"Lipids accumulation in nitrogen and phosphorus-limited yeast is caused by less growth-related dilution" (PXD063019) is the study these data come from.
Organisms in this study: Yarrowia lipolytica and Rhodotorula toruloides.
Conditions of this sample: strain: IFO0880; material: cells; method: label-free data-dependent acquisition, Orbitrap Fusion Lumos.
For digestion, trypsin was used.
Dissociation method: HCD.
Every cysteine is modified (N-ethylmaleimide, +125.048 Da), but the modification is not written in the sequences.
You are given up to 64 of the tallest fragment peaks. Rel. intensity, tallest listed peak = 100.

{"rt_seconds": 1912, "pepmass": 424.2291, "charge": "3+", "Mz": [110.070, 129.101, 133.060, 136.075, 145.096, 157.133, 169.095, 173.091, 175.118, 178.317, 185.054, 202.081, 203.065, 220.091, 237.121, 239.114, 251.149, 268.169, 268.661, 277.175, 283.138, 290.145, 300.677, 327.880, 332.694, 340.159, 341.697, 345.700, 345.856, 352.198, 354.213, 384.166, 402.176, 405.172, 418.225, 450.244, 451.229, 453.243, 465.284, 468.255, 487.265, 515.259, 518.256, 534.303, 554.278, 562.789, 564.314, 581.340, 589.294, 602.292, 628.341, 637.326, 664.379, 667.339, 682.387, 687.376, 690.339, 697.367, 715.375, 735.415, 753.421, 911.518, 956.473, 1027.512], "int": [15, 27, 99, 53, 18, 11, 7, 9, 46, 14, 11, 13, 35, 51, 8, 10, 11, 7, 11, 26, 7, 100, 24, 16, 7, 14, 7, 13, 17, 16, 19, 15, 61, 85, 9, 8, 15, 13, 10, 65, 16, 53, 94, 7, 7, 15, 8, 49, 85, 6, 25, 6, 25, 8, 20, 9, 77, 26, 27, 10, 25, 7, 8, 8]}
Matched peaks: 145.096 is int TA-28, 169.095 is int PA, 173.091 is int TA, 175.118 is y_1, 283.138 is int PAN, 290.145 is y_2, 332.694 is b_7-18^2, 340.159 is int PANG, 341.697 is b_7^2, 405.172 is y_3, 418.225 is prec-18^3, 450.244 is b_5-18, 451.229 is b_5-17, 453.243 is int PANGL, 468.255 is b_5, 518.256 is y_4, 562.789 is y_11-18^2, 564.314 is b_6-17, 581.340 is b_6, 589.294 is y_5, 664.379 is b_7-18, 682.387 is b_7, 690.339 is y_6, 735.415 is b_8-18, 753.421 is b_8, 956.473 is y_9-18, 1027.512 is y_10-18
Ranked matches:
  KPANGLTALDDR (confidence 98%)
Formula: C53H91N17O19
Precursor error: -1.8 ppm
Intensity explained: 51%
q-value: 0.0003
Measured neutral mass: 1269.665 Da
Order not shown by the fragments: K1-G5